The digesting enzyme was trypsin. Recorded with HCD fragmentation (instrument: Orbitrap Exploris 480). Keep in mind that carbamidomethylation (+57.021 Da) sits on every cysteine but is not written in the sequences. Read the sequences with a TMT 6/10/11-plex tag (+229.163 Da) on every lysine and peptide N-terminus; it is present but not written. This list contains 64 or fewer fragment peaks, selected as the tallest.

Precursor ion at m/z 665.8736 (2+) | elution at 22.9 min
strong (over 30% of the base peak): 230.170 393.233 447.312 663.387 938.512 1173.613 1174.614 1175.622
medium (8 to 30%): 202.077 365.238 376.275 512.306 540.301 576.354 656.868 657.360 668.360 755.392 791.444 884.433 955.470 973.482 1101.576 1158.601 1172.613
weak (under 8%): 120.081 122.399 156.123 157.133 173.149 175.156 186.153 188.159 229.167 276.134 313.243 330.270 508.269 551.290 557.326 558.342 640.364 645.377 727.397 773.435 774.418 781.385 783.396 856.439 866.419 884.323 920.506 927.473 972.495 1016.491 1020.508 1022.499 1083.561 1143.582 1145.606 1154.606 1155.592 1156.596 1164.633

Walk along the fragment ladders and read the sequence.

For precursor m/z 665.8736 and charge 2+: neutral mass 1329.733 Da.

y series | from C-terminus | start H2O + H+ (19.018):
y1 376.275: +357.257 = K(+229.16)
y2 447.312: +71.037 = A
y3 576.354: +129.042 = E
y4 663.387: +87.033 = S
y5 791.444: +128.057 = Q
y6 938.512: +147.068 = F
Between the last y ion and the whole peptide (MH+): 392.23 = Y with the terminal +229.16

b series, reading in from the N-terminus, initial value a proton (1.007):
b1 393.233: +392.226 = Y with the terminal +229.16
b2 540.301: +147.068 = F
b3 668.360: +128.059 = Q
b4 755.392: +87.032 = S
b5 884.433: +129.041 = E
b6 955.470: +71.037 = A
Taking water and the last b ion from MH+ leaves 357.26 = K(+229.16)

Match: YFQSEAK, calculated mass 1329.733 Da.

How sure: firm
Marked peaks: 120.081 = F immonium | 230.170 = intact tag | 276.134 = int(FQ) | 365.238 = a1+ | 376.275 = y1+ | 393.233 = b1+ | 447.312 = y2+ | 512.306 = a2+ | 540.301 = b2+ | 558.342 = y3-H2O+ | 576.354 = y3+ | 640.364 = a3+ | 645.377 = y4-H2O+ | 656.868 = precursor-H2O++ | 657.360 = precursor-NH3++ | 663.387 = y4+ | 668.360 = b3+ | 727.397 = a4+ | 755.392 = b4+ | 773.435 = y5-H2O+ | 774.418 = y5-NH3+ | 791.444 = y5+ | 856.439 = a5+ | 866.419 = b5-H2O+ | 884.433 = b5+ | 920.506 = y6-H2O+ | 927.473 = a6+ | 938.512 = y6+ | 955.470 = b6+